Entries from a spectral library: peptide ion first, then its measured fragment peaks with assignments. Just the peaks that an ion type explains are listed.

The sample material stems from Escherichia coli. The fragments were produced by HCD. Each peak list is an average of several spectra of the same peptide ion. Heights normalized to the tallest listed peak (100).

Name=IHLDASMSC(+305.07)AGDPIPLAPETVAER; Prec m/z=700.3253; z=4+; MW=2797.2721
peak_mz	relative abundance	assignment
1506.566	6	b(12)
1082.584	38	y(10)
985.534	12	y(9)
872.446	32	y(8)
858.855	18	b(14)^2+
855.410	6	b(8)
802.424	38	y(7) M+1
801.410	100	y(7)
768.367	5	b(7)
753.785	16	b(12)^2+
704.355	16	y(6)
637.333	5	b(6)
619.325	10	b(6)-18
575.315	25	y(5)
550.298	5	b(5)
541.796	22	y(10)^2+
474.268	7	y(4)
436.728	6	y(8)^2+
392.205	7	y(7)-18^2+
375.199	7	y(3)
364.235	9	b(3)
251.150	24	b(2)
227.102	7	int(PE)
201.123	10	int(TV)
199.107	7	int(PE-28)
//
Confidence: almost certain